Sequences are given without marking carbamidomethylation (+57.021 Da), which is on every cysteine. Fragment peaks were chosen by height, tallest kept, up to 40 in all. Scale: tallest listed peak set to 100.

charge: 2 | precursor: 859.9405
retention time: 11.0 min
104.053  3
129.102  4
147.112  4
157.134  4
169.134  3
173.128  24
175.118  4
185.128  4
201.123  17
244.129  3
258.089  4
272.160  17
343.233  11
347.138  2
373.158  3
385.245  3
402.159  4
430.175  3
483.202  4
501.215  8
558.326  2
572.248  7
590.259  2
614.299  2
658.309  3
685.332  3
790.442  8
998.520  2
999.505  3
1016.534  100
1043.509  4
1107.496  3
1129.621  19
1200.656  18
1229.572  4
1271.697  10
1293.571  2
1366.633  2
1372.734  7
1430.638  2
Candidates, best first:
* GSMATAALPESGSSLALR: 90%
Modified residues: none; Monoisotopic mass: 1717.8669 Da; Matched intensity: 83%; Cleavages seen: 7 of 17; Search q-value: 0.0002; Observed mass: 1717.866 Da; Stretches of unproven order: G1-A4, P9-E10, S11-L17
Peak labels:
y10 1016.534
internal SL-CO 173.128
y11 1129.621
y12 1200.656
internal SL 201.123
internal SLA 272.160
y13 1271.697
b6-H2O 501.215
y8 790.442
b7-H2O 572.248
y14 1372.734
b3-H2O 258.089
y1 175.118
internal AL-CO 157.134
internal AL 185.128
immonium M 104.053
b8-H2O 685.332
internal ATA 244.129
b5-H2O 430.175
internal SLAL 385.245
y10-NH3 999.505
y10-H2O 998.520
b7 590.259
b4 347.138

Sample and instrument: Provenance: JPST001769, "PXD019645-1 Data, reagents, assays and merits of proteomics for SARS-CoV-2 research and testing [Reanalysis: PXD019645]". Enzymatic digestion was performed using trypsin. Source instrument: Orbitrap Fusion Lumos.